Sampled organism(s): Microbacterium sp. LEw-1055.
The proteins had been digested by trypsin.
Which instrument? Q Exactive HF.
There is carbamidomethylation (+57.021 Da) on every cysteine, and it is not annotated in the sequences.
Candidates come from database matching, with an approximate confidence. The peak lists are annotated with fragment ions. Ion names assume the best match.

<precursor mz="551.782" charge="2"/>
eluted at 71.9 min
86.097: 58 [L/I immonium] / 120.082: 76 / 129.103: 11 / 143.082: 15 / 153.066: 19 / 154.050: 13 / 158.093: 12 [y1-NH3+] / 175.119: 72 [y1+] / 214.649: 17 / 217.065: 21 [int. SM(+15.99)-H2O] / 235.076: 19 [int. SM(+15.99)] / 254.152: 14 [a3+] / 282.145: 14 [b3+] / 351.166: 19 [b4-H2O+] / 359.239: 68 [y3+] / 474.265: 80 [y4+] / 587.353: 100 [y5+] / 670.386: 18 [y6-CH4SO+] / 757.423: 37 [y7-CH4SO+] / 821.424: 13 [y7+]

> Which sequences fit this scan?
- (-17.03)-QAVSM(+15.99)IDAIR (almost certain, 99%)

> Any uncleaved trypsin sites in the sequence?
No missed sites.

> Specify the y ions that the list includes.
y1, y3, y4, y5 and y7.

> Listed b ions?
b3.

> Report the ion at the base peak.
The identity of the m/z 587.353 peak is y5+: the last 5 residues (IDAIR), charge 1+.